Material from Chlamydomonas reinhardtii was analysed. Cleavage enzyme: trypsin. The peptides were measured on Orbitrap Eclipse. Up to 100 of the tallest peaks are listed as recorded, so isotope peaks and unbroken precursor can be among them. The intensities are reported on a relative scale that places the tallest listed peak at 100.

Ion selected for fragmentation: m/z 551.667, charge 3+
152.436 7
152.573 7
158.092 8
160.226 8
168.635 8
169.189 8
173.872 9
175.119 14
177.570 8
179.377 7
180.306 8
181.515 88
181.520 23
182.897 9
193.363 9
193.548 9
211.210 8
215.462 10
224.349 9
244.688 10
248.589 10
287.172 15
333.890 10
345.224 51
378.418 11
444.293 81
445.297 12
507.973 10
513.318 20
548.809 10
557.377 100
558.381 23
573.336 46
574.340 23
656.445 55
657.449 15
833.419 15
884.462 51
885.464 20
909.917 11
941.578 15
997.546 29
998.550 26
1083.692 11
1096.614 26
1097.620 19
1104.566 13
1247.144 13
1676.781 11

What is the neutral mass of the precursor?
1651.979 Da, where the mass equals 3 times (m/z − 1.00728).

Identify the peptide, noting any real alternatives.
KVWVAQGDIVLVGLR
Confidence in the match: near certain, 99%
Lower-ranked matches: n/a

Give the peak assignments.
y(1)+ = 175.119, y(3)+ = 345.224, y(4)+ = 444.293, y(5)+ = 557.377, y(6)+ = 656.445, y(9)+ = 941.578, b(4)+ = 513.318, b(8)+ = 884.462, b(9)+ = 997.546, b(10)+ = 1096.614, b(10)++ = 548.809, y(1)-NH3+ = 158.092, y(4)+ 13C = 445.297, y(5)+ 13C = 558.381, y(6)+ 13C = 657.449, b(8)+ 13C = 885.464, b(9)+ 13C = 998.550, b(10)+ 13C = 1097.620

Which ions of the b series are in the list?
b4, b8, b9 and b10.